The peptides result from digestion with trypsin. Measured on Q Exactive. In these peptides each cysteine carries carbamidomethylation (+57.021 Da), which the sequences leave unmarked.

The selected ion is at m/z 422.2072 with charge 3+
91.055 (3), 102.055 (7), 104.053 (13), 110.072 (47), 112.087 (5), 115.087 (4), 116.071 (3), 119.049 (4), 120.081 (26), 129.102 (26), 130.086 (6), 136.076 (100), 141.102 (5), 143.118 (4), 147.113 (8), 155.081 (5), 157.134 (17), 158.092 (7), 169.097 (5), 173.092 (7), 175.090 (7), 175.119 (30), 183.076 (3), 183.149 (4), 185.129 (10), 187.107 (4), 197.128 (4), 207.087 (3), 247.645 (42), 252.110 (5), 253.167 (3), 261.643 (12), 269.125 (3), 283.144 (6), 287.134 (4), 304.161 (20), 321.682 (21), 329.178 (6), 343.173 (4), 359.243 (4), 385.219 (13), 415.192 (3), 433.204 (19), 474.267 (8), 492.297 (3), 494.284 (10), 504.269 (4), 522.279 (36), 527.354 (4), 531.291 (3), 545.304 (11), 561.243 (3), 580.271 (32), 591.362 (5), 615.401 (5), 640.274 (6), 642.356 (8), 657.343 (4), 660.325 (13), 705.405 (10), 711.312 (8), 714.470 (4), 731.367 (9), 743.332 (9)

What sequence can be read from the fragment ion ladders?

The precursor sits at m/z 422.2072 with charge 3+, so the neutral mass is 1263.600 Da.

Starting from water plus a proton (19.018), the y series reads from the C-terminus:
y1 175.119: +156.101 = R
y2 304.161: +129.042 = E
y3 433.204: +129.043 = E
y4 580.271: +147.067 = F
y5 743.332: +163.061 = Y
From the last y ion up to MH+: 521.28 = a gap that this step does not resolve

b-ion series, N-terminus onward, starting at 1.007 (a proton):
b(n) 385.219: +384.212 = a gap that this step does not resolve
b(n) 522.279: +137.060 = H

Together the steps give [384.212 Da]HYFEER, with each open stretch written as its mass.

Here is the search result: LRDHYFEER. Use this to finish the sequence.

384.212 Da is LRD, whose residues add up to 384.212.
Whole peptide: calculated 1263.600 Da, measured 1263.600.

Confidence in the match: 99%
Explained peaks: 102.055: imm. E, 110.072: imm. H, 112.087: imm. R-NH3, 120.081: imm. F, 136.076: imm. Y, 158.092: y1-NH3, 175.119: y1, 253.167: b2-NH3, 261.643: b4²⁺, 287.134: y2-NH3, 304.161: y2, 343.173: b5²⁺, 385.219: b3, 415.192: y3-H2O, 433.204: y3, 494.284: a4, 504.269: b4-H2O, 522.279: b4, 580.271: y4, 743.332: y5
Probable co-eluting peptide: EAPADLAR, charge 2, m/z 421.72; its peaks: 359.243: y3, 474.267: y4, 545.304: y5, 642.356: y6